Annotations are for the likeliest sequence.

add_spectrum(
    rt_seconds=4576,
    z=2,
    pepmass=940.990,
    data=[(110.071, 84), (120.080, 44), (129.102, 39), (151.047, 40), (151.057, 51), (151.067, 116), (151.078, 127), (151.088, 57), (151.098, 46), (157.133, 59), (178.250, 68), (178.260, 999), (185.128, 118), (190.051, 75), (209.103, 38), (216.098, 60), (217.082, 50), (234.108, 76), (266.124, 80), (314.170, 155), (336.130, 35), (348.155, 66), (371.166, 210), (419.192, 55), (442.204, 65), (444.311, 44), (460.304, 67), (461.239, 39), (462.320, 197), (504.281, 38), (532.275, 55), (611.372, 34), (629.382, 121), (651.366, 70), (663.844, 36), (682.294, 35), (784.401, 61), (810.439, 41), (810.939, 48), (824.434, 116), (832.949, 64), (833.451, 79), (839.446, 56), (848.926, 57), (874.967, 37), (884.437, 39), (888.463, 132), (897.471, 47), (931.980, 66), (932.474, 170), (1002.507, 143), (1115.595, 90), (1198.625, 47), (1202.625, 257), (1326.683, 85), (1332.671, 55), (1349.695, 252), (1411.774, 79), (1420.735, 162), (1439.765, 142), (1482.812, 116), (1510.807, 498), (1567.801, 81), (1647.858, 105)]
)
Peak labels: [(110.071, "immonium H"), (120.080, "immonium F"), (157.133, "a2"), (185.128, "b2"), (209.103, "internal AH"), (216.098, "y2-18"), (217.082, "y2-17"), (234.108, "y2"), (266.124, "internal HQ"), (314.170, "b3"), (348.155, "internal AEF"), (371.166, "y3"), (419.192, "internal AEFA"), (442.204, "y4"), (461.239, "b4"), (504.281, "a5"), (532.275, "b5"), (663.844, "b11^2+"), (784.401, "y13^2+"), (824.434, "b14^2+"), (839.446, "y7"), (848.926, "y14^2+"), (884.437, "y15^2+"), (888.463, "b15^2+"), (931.980, "p-18^2+"), (932.474, "p-17^2+"), (1002.507, "y8"), (1115.595, "y9"), (1198.625, "b10"), (1202.625, "y10"), (1326.683, "b11"), (1332.671, "y11-17"), (1349.695, "y11"), (1411.774, "a12"), (1420.735, "y12"), (1439.765, "b12"), (1482.812, "a13"), (1510.807, "b13"), (1567.801, "y13"), (1647.858, "b14")]
Putative IDs:
* LAEFAFSLYRQLAHQS, 0.99
Mods: none; Calculated monoisotopic mass: 1879.9581 Da; Matched intensity: 62%; Organism: Homo sapiens; Neutral mass: 1879.965 Da; Order not shown by the fragments: none

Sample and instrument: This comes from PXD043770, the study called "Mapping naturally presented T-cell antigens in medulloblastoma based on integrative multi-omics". Biological source: Homo sapiens. Experimental condition: material: brain tumor tissue; clinical group: medulloblastoma; extract: HLA class II immunoprecipitation (Tü39 and L243). Proteolytic digestion was not part of the sample preparation. Instrument = Orbitrap Fusion Lumos; fragmentation = HCD.